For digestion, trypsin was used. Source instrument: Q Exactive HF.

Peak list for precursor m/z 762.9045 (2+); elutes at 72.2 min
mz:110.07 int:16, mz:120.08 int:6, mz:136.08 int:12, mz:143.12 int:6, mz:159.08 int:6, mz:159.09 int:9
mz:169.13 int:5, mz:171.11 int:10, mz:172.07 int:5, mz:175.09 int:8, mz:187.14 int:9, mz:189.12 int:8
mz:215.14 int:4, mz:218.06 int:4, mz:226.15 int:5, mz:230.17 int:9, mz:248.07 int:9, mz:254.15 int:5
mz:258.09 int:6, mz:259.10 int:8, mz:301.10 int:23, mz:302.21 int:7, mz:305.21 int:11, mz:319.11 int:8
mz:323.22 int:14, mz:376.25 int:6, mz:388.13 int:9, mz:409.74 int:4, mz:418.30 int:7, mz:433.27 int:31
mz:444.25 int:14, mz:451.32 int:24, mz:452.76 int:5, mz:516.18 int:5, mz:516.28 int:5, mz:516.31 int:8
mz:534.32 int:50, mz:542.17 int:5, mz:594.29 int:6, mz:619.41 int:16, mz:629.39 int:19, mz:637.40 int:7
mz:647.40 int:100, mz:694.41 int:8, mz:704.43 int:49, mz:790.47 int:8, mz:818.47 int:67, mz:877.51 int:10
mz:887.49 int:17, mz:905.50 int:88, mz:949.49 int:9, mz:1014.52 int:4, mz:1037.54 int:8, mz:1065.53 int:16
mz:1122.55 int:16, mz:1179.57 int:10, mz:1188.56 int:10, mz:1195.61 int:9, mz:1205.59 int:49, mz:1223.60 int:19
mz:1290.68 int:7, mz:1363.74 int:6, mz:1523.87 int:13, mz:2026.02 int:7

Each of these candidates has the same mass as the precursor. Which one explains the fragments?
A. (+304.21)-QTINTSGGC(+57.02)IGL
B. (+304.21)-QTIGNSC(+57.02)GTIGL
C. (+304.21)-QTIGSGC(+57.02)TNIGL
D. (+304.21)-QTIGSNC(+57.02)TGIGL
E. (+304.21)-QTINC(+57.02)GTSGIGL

Candidate B, (+304.21)-QTIGNSC(+57.02)GTIGL. Number of matched b and y ions: 6 for A, 11 for B, 7 for C, 9 for D and 6 for E.

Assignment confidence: secure, 99%
Identified fragments:
159.08 → GT internal
171.11 → y2-H2O
172.07 → GN internal
187.14 → TI-CO internal
189.12 → y2
215.14 → TI internal
218.06 → C(+57.02)G internal
248.07 → SC(+57.02) internal
259.10 → GNS internal
301.10 → C(+57.02)GT-H2O internal
302.21 → y3
305.21 → whole tag
319.11 → C(+57.02)GT internal
433.27 → b1
516.31 → b2-H2O
534.32 → b2
619.41 → a3
629.39 → b3-H2O
647.40 → b3
704.43 → b4
790.47 → a5
818.47 → b5
877.51 → a6
887.49 → b6-H2O
905.50 → b6
1037.54 → a7
1065.53 → b7
1122.55 → b8
1195.61 → a9
1205.59 → b9-H2O
1223.60 → b9